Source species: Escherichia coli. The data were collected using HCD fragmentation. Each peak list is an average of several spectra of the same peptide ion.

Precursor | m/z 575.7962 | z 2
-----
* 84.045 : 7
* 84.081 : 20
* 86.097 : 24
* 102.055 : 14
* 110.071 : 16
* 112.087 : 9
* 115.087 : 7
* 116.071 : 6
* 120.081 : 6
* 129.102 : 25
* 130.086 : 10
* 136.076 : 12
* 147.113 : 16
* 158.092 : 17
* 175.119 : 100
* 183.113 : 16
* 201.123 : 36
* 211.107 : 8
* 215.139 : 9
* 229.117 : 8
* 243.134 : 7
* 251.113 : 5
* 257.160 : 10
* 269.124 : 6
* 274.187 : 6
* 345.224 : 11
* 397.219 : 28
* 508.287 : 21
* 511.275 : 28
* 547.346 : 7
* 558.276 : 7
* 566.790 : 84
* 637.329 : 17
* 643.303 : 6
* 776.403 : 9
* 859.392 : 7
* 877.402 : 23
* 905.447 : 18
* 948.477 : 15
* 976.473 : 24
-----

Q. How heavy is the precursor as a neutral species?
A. Multiplying (m/z − 1.00728) by 2 gives a neutral mass of 1149.578 Da.

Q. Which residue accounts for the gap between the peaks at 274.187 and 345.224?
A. The gap equals 71.037 and corresponds to alanine (A), which has a residue mass of 71.037.

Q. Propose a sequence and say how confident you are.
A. EVEREYAVR [almost certain]

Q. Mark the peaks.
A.
* 84.045 = E-H2O immonium
* 102.055 = a1
* 112.087 = R-NH3 immonium
* 136.076 = Y immonium
* 158.092 = y1-NH3
* 175.119 = y1
* 201.123 = a2
* 211.107 = b2-H2O
* 229.117 = b2
* 257.160 = y2-NH3
* 274.187 = y2
* 345.224 = y3
* 397.219 = y6^2+
* 508.287 = y4
* 511.275 = y8^2+
* 566.790 = prec-H2O^2+
* 637.329 = y5
* 643.303 = b5
* 776.403 = y6-NH3
* 859.392 = b7-H2O
* 877.402 = b7
* 905.447 = y7-NH3
* 948.477 = a8
* 976.473 = b8

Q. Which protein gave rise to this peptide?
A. Ribosomal large subunit pseudouridine synthase B (rluB, P37765), residues 135 to 143.

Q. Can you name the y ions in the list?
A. y1, y2, y3, y4, y5, y6 and y8.

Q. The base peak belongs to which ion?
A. Peak m/z 175.119 -> y1: the last residue (R), charge 1+.